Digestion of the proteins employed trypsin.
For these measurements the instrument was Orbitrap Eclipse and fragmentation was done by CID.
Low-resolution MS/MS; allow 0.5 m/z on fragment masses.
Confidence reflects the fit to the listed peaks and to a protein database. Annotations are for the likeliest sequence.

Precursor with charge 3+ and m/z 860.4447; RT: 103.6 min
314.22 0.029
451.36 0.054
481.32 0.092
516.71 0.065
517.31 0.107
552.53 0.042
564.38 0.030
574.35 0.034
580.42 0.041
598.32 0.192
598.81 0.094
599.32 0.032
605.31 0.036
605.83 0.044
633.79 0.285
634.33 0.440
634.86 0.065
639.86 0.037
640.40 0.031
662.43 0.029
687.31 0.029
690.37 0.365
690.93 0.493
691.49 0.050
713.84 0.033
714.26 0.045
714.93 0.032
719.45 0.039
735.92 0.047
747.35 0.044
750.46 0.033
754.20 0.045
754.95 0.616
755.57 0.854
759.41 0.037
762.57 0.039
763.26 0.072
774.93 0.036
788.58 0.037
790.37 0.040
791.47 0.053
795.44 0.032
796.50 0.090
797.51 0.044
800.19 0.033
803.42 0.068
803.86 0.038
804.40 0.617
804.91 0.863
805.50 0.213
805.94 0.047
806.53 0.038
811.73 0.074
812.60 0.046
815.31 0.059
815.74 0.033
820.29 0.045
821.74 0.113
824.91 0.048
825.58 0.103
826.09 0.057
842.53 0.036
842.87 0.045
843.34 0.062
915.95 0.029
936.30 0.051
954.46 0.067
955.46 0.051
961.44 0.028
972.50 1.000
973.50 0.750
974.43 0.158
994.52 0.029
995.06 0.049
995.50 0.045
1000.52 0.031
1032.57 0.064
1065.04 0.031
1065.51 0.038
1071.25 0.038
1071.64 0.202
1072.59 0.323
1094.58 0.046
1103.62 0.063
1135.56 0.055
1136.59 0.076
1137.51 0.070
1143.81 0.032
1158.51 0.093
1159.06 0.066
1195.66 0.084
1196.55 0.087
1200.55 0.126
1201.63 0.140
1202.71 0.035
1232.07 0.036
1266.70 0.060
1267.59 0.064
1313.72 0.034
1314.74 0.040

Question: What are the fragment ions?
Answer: 574.35 is y5, 687.31 is y6 +L, 972.50 is y9 +PST, 1071.64 is y10 +V, 1200.55 is y11 +E, 1313.72 is y12 +L, 662.43 is b3 +[+304.2071]-LDE, 961.44 is b6 +ALD, 481.32 is b6^2+, 1032.57 is b7 +A, 1195.66 is b8 +Y, 598.32 is b8^2+, 1266.70 is b9 +A, 633.79 is b9^2+, 690.37 is b10^2+ +L, 754.95 is b11^2+ +E, 804.91 is b12^2+ +V, 1158.51 is b19^2+, 634.33 is a3, 973.50 is y9 isotope

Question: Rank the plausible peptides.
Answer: [+304.2071]-LDEALDAYALEVPSTLHGDFV
Confidence in the match: 99%

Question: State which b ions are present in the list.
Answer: b3, b6, b7, b8, b9, b10, b11, b12 and b19.

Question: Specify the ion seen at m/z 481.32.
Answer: m/z 481.32, ion b6^2+, the first 6 residues (LDEALD), charge 2+.

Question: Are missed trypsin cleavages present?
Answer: No site was missed.

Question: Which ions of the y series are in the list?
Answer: y5, y6, y9, y10, y11 and y12.